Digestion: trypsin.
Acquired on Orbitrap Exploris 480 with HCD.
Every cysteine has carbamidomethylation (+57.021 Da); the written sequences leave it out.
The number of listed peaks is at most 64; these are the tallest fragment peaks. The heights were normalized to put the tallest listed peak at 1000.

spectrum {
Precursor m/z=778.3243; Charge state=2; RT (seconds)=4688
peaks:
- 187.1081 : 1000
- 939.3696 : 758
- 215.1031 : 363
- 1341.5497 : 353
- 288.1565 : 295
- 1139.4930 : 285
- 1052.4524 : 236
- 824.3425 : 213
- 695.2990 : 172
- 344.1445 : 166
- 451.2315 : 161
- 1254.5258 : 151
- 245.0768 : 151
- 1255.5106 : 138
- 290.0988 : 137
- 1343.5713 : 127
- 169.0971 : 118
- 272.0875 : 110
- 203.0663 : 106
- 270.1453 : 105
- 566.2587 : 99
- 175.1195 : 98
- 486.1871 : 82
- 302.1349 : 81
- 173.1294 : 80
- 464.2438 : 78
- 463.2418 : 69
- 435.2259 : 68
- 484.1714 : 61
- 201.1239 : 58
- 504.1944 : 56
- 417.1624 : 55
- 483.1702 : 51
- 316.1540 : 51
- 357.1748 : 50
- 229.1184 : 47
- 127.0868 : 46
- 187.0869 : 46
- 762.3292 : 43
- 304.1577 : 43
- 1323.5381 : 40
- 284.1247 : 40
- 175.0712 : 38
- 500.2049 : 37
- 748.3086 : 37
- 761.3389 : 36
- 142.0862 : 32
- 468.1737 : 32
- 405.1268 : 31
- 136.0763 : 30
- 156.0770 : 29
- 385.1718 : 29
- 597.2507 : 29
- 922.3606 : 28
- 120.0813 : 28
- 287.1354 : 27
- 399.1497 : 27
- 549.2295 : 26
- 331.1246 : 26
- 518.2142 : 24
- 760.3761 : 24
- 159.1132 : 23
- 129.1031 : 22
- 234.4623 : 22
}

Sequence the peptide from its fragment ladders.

The 2+ precursor ion, m/z 778.3243, has neutral mass 1554.634 Da.

Stepping through the y ions from the C-terminus, beginning from water plus a proton (19.018):
y1 175.1195: +156.1017 = R
y3 451.2315: +276.1120 = possibly E + F
y4 566.2587: +115.0272 = D
y5 695.2990: +129.0403 = E
y6 824.3425: +129.0435 = E
y7 939.3696: +115.0271 = D
y8 1052.4524: +113.0828 = L/I
y9 1139.4930: +87.0406 = S
y10 1254.5258: +115.0328 = D
y11 1341.5497: +87.0239 = S
The gap from the last y ion to the whole peptide (MH+) is 214.09, which corresponds to possibly D + V

b series, read from the N-terminus, beginning at a proton (1.007):
b2 215.1031: +214.0958 = possibly D + V
b3 302.1349: +87.0318 = S
b4 417.1624: +115.0275 = D
b5 504.1944: +87.0320 = S

These singly charged ions give only part of the sequence: [214.0958]SDSLDEED[276.1120]R. L = Leu or Ile.

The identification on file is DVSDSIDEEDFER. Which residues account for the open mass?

214.0958 = DV (calculated 214.095)
276.1120 = FE (calculated 276.111)
Peptide mass: 1554.632 Da (calculated).

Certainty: very high, 99%
Fragment annotation:
ion	m/z
immonium F	120.0813
internal SI-CO	173.1294
internal SD-CO	175.0712
y1	175.1195
a2	187.1081
internal SI	201.1239
internal SD	203.0663
b2	215.1031
internal ID	229.1184
internal DE	245.0768
internal SDS-H2O	272.0875
b3-H2O	284.1247
y2-NH3	287.1354
internal SDS	290.0988
b3	302.1349
b4-H2O	399.1497
b4	417.1624
y3	451.2315
b5-H2O	486.1871
b5	504.1944
y8-NH3++	518.2142
y4-NH3	549.2295
y4	566.2587
y5	695.2990
y6	824.3425
y7	939.3696
y8	1052.4524
y9	1139.4930
y10	1254.5258
y11-H2O	1323.5381
y11	1341.5497